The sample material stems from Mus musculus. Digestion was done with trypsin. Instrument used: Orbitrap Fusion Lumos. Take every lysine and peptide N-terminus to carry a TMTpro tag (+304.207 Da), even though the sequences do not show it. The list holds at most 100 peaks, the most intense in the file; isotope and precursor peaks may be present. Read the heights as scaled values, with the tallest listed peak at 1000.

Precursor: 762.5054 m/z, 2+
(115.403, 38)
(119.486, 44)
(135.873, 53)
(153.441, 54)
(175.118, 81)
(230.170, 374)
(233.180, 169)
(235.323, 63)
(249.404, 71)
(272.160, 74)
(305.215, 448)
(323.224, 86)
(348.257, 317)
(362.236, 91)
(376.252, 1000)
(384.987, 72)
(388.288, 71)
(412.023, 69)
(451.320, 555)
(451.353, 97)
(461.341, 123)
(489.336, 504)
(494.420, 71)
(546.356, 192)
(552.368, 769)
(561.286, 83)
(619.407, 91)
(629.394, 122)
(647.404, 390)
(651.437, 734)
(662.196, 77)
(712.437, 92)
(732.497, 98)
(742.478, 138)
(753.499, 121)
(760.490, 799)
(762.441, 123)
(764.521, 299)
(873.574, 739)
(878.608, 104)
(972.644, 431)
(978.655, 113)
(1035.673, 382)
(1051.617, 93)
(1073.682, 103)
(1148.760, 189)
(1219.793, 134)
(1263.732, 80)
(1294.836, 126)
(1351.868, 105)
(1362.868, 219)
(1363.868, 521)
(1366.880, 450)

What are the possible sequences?
* AIGTLIVTK, near certain

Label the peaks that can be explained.
m/z 272.160: IGT internal
m/z 305.215: tag ion
m/z 348.257: a1
m/z 376.252: b1
m/z 451.320: y1
m/z 461.341: a2
m/z 489.336: b2
m/z 546.356: b3
m/z 552.368: y2
m/z 619.407: a4
m/z 629.394: b4-H2O
m/z 647.404: b4
m/z 651.437: y3
m/z 732.497: a5
m/z 742.478: b5-H2O
m/z 753.499: p-H2O++
m/z 760.490: b5
m/z 764.521: y4
m/z 873.574: b6
m/z 972.644: b7
m/z 978.655: y6
m/z 1035.673: y7
m/z 1073.682: b8
m/z 1148.760: y8

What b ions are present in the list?
b1, b2, b3, b4, b5, b6, b7 and b8.

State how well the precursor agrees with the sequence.
Using the theoretical m/z of 762.5045, one obtains an error of +1.2 ppm.

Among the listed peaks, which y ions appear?
y1, y2, y3, y4, y6, y7 and y8.

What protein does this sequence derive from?
Protein-glutamine gamma-glutamyltransferase K (Tgm1, Q9JLF6), residues 521 to 529.